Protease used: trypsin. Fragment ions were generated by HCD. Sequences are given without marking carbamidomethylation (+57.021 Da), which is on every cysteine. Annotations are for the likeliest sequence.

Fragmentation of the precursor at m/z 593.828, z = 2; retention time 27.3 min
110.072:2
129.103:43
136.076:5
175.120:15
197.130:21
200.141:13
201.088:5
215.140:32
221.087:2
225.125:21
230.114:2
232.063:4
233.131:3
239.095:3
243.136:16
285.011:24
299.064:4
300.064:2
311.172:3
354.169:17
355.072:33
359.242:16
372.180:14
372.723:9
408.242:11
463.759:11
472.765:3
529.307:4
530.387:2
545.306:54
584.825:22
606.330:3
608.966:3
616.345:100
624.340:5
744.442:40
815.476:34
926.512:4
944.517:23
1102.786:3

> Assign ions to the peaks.
175.120 (y1); 200.141 (AK internal); 201.088 (EA internal); 215.140 (a2); 225.125 (b2-18); 243.136 (b2); 354.169 (b3-18); 359.242 (y3); 372.180 (b3); 372.723 (y7(2+)); 408.242 (y8(2+)); 463.759 (y9-18(2+)); 472.765 (y9(2+)); 529.307 (y10(2+)); 545.306 (y5); 584.825 (precursor-18(2+)); 616.345 (y6); 624.340 (b6-18); 744.442 (y7); 815.476 (y8); 926.512 (y9-18); 944.517 (y9)

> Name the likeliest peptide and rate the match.
#1 ELEAKAGELAR | secure